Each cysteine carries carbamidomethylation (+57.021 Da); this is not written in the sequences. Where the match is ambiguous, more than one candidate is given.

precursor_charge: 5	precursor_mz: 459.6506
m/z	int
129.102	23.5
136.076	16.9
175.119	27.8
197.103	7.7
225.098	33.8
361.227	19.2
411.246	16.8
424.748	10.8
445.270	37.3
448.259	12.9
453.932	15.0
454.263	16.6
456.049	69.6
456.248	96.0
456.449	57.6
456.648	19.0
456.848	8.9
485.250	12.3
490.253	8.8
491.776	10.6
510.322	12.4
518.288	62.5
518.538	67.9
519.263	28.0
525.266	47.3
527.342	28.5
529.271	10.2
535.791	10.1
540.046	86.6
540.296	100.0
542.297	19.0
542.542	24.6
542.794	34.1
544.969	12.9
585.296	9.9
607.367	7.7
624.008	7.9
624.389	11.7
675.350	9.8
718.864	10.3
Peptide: HSPSPRPRAPQTSSSPPPVRR (0.90)
Formula: C97H160N36O29 | Monoisotopic mass: 2293.2152 Da | Precursor mass error: +0.6 ppm | Share of listed intensity explained: 45% | Bond coverage: 9 of 20 | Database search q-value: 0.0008 | Protein's organism: Homo sapiens | Measured neutral mass: 2293.217 Da
Annotated peaks: 175.119 y1+, 197.103 a2+, 225.098 b2+, 361.227 y6++, 448.259 y8++, 456.049 prec-H2O^5, 456.248 prec-NH3^5, 456.449 prec-NH3^5 iso1, 456.648 prec-NH3^5 iso2, 456.848 prec-NH3^5 iso3, 485.250 b9-NH3++, 491.776 y9++, 525.266 b15+++, 527.342 y4+, 542.297 b10++, 544.969 y15+++, 607.367 y5-NH3+, 624.389 y5+

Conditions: Species of origin: Homo sapiens. Peptides were produced with trypsin as the protease. Fragmentation by HCD; spectra measured on Orbitrap Exploris 480.